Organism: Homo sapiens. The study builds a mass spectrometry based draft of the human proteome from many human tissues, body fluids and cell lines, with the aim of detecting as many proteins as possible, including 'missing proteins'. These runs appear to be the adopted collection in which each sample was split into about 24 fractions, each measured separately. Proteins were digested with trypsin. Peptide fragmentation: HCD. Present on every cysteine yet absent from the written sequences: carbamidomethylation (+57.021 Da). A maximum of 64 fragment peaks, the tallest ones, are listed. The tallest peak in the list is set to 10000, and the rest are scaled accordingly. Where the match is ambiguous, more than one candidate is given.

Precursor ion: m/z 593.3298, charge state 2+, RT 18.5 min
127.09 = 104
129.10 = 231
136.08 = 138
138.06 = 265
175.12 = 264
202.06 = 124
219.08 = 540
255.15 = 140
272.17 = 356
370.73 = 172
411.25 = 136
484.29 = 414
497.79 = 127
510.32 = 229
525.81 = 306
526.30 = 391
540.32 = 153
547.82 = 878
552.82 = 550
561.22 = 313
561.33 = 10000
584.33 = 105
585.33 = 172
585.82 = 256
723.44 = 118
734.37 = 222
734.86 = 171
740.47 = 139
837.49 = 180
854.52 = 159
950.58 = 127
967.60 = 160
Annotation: y1 175.12, b2 219.08, y2-NH3 255.15, y2 272.17, y6++ 370.73, y3-NH3 411.25, y8++ 484.29, y4-NH3 510.32, precursor-CH4SO++ 561.33, precursor-H2O++ 584.33
Proposed peptide: AM[Oxidation]LNNVVRPR [0.90]
Elemental formula: C49H88N18O14S
Share of listed intensity explained: 70%
Cleavages seen: 4 of 9
Protein's organism: Homo sapiens